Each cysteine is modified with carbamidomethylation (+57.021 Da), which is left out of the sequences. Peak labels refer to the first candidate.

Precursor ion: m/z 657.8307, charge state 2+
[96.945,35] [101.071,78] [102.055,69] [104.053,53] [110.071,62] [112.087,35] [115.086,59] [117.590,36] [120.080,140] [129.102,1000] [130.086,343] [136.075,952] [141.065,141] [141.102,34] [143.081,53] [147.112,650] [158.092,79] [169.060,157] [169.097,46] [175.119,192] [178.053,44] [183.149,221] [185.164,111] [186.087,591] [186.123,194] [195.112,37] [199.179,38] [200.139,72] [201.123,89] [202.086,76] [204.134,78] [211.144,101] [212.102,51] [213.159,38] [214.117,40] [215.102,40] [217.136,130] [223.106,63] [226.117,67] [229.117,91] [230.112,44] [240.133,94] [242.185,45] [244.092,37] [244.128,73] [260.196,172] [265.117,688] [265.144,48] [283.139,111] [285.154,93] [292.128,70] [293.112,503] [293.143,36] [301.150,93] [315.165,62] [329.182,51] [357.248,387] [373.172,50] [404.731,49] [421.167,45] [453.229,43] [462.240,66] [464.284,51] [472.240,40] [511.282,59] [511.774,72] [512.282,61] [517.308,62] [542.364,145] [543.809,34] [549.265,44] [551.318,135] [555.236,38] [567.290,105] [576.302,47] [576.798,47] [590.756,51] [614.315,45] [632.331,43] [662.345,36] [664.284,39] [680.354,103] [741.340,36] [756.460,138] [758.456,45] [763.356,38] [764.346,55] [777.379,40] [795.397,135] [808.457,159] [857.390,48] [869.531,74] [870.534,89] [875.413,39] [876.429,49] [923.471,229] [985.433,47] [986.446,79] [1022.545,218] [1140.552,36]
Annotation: {"102.055": "immonium E", "120.080": "immonium F", "129.102": "y1-H2O", "130.086": "y1-NH3", "136.075": "immonium Y", "147.112": "y1", "242.185": "y2-H2O", "260.196": "y2", "265.117": "a2", "292.128": "internal-SGF", "293.112": "b2", "373.172": "internal-DKE", "404.731": "y7^2+", "421.167": "internal-ESGF", "462.240": "y8^2+", "464.284": "y4", "472.240": "internal-EVDK", "511.774": "y9^2+", "551.318": "y5", "567.290": "y10-H2O^2+", "576.302": "y10^2+", "662.345": "y6-H2O", "680.354": "y6", "764.346": "b6", "808.457": "y7", "923.471": "y8", "1022.545": "y9"}
ID: YEVDKESGFLK, probability 0.99
Error: -2.6 ppm; Share of listed intensity explained: 51%; Backbone bonds with an ion: 9 of 10; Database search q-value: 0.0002; Protein match: inorganic diphosphatase (ppa, A0A0K2GBL8); Measured neutral mass: 1313.647 Da; Order taken from the database: G8-F9
Looks chimeric with: ANVEAKEDQILVDGKPIK [z=3] - b2 186.087, b3 285.154, y3 357.248, y5 542.364, y7 756.460, b8 857.390

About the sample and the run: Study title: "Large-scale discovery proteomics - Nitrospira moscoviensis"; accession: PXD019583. Origin (species): Nitrospira moscoviensis. Experimental condition: run type: fraction series; strain: M-1; genome: NZ_CP011801.1; material: cells; medium: NOB mineral salts medium with nitrite; setting: membrane bioreactor, steady state; extract: soluble protein fraction, high pH reversed-phase fractionated; fraction: high pH fraction 3. Enzyme: trypsin. Instrument of acquisition: Q Exactive.